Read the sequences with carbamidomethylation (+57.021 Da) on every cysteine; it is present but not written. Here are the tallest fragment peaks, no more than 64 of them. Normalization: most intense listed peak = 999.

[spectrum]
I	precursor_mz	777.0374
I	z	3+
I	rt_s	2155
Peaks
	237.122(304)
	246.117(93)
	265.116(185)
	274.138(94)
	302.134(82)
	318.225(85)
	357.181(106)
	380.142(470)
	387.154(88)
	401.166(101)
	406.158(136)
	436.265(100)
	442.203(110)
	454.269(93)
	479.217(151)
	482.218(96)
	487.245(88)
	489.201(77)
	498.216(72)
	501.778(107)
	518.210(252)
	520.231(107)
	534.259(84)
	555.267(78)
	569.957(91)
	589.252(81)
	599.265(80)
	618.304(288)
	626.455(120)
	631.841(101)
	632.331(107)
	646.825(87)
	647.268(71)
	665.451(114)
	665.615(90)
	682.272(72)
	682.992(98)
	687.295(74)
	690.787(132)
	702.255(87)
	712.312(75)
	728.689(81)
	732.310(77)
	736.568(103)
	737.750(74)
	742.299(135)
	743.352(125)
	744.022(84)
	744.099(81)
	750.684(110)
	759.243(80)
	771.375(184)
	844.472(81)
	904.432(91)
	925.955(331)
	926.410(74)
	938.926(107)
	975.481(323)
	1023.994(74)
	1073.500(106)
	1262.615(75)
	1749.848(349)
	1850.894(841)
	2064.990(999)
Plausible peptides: {"TYDVTN[+0.9840]SVDAPYASINYHIGK": "80%", "something else": "20%"}
Measured neutral mass: 2328.090 Da
Peak identities:
- a2, 237.122
- b2, 265.116
- internal N[+0.9840]SV, 302.134
- b3, 380.142
- y4-H2O, 436.265
- y4, 454.269
- b4, 479.217
- y9^2+, 501.778
- y11^2+, 631.841
- y20^3+, 743.352
- prec-NH3^3+, 771.375
- y7, 844.472
- y17^2+, 925.955
- y18^2+, 975.481
- y19-H2O^2+, 1023.994
- y16, 1749.848
- y17, 1850.894
- y19, 2064.990

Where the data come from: The sample comes from Caulobacter vibrioides NA1000. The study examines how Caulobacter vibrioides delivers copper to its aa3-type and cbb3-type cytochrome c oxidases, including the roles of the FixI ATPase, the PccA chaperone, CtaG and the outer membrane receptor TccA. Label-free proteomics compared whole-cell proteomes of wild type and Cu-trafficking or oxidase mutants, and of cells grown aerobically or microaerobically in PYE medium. Experimental condition: strain: NA1000; material: whole cells. Proteins were proteolysed with trypsin. Note that the instrument was timsTOF Pro.